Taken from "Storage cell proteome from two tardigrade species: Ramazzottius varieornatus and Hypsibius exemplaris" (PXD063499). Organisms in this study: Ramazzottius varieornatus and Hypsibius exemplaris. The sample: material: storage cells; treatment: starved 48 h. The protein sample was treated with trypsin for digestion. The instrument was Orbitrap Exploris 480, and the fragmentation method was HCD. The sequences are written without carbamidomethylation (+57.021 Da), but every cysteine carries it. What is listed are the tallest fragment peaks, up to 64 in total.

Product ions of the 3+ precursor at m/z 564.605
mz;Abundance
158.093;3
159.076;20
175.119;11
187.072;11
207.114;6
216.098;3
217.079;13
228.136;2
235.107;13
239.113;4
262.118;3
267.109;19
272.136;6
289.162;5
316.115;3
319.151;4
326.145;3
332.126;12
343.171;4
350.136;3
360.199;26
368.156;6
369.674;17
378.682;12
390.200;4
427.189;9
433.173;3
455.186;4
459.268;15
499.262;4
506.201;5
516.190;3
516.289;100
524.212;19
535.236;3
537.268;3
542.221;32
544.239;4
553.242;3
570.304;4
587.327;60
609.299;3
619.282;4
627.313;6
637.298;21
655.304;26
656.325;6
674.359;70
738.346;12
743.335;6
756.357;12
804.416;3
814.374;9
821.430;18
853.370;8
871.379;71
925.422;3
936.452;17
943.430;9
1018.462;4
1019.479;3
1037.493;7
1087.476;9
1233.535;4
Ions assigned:
y1	175.119
y2	289.162
y3	360.199
y4	459.268
y5	516.289
y6	587.327
y7	674.359
y8	821.430
y9	936.452
y10	1037.493
b2	267.109
b3	368.156
b4	455.186
b5	542.221
b6	655.304
b7	756.357
b7++	378.682
b8	871.379
b10++	553.242
b12	1233.535
y1-NH3	158.093
y2-NH3	272.136
y3-NH3	343.171
y5-NH3	499.262
y6-NH3	570.304
b5-H2O	524.212
b6-H2O	637.298
b6-H2O++	319.151
b7-H2O	738.346
b7-H2O++	369.674
b8-H2O	853.370
b8-H2O++	427.189
b10-H2O	1087.476
b10-H2O++	544.239
a2	239.113
a6	627.313
int(SA)	159.076
int(FS-CO)	207.114
int(SAG)	216.098
int(AGV)	228.136
int(FS)	235.107
int(DFS-H2O)	332.126
int(DFS)	350.136
Best hit: HETSSITDFSAGVANR
Reliability: almost certain
Molecular formula: C70H110N22O27; Share of listed intensity explained: 87%; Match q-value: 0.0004; From protein: Glutamine synthetase (BV898_14184, A0A1W0W8N8); Species: Hypsibius exemplaris; Neutral mass: 1690.793 Da